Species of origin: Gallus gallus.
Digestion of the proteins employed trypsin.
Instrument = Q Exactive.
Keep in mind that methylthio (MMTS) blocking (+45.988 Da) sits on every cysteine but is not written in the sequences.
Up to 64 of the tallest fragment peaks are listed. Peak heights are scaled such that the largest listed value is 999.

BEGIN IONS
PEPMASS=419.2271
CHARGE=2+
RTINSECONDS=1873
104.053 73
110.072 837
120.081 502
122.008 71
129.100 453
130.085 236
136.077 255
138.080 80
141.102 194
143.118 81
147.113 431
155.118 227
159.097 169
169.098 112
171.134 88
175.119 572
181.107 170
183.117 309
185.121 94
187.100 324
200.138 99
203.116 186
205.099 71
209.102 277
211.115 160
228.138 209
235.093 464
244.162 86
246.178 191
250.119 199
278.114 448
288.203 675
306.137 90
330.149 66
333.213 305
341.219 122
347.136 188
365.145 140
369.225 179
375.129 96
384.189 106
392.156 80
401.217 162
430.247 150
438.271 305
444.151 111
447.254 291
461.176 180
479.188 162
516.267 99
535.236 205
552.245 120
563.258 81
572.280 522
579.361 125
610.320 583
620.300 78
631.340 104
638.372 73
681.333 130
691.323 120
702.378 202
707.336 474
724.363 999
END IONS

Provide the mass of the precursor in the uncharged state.
836.440 Da [(m/z − 1.00728) × 2].

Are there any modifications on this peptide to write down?
None.

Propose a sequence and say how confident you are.
INYNSVK, probability 99%

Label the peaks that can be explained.
130.085	y1-17
136.077	imm Y
147.113	y1
200.138	a2
228.138	b2
246.178	y2
333.213	y3
347.136	int. YNS-18
365.145	int. YNS
392.156	int. NYN
447.254	y4
479.188	int. NYNS
610.320	y5
707.336	y6-17
724.363	y6